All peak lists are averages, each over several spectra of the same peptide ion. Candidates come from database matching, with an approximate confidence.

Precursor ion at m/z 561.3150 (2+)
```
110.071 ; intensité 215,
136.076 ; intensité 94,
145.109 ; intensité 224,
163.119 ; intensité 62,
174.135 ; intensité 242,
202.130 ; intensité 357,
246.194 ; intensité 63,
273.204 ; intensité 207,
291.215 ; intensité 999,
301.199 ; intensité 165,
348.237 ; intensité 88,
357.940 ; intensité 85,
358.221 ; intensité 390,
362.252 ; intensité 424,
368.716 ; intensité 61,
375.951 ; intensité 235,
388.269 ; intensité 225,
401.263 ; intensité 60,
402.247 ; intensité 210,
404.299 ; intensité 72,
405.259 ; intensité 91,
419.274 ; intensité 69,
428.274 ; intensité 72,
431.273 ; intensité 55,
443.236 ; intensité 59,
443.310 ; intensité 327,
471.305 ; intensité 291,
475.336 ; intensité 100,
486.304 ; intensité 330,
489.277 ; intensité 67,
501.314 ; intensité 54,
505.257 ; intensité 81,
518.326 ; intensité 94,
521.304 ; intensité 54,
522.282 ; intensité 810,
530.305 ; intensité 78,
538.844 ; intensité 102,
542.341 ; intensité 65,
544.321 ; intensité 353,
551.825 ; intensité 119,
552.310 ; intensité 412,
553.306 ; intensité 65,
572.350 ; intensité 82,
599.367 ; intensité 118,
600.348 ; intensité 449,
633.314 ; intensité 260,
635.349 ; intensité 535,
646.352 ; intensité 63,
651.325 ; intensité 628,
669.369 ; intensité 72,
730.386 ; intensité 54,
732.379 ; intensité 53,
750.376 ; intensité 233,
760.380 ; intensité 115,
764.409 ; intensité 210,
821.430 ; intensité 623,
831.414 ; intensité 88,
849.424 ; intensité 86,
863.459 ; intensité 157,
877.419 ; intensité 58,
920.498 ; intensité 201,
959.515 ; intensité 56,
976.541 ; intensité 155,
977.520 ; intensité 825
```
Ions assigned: 291.22 = y_1; 362.25 = y_2; 522.28 = y_3; 651.33 = y_4; 764.41 = y_5; 821.43 = y_6; 920.50 = y_7; 202.13 = b_1; 301.20 = b_2; 358.22 = b_3; 471.31 = b_4; 600.35 = b_5; 760.38 = b_6; 831.41 = b_7; 505.26 = y_3-NH3; 633.31 = y_4-H2O; 174.14 = a_1; 273.20 = a_2; 443.31 = a_4; 572.35 = a_5; 732.38 = a_6; 552.31 = p-H2O^2; 145.11 = whole tag
Putative peptide: [+144.1021]-GVGLEC[+57.0215]AK[+144.1021] (confidence 99%)
Modifications: an iTRAQ 4-plex tag on the N-terminus, carbamidomethylation on C6 and an iTRAQ 4-plex tag on K8
Molecular formula: C42[13C]6H84N12[15N]2O14S
Matched intensity: 57%
Bonds covered: 7 of 7
Order not fixed by the main ion series: none

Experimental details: Derived from Plasmodium falciparum. Note that fragmentation was by HCD.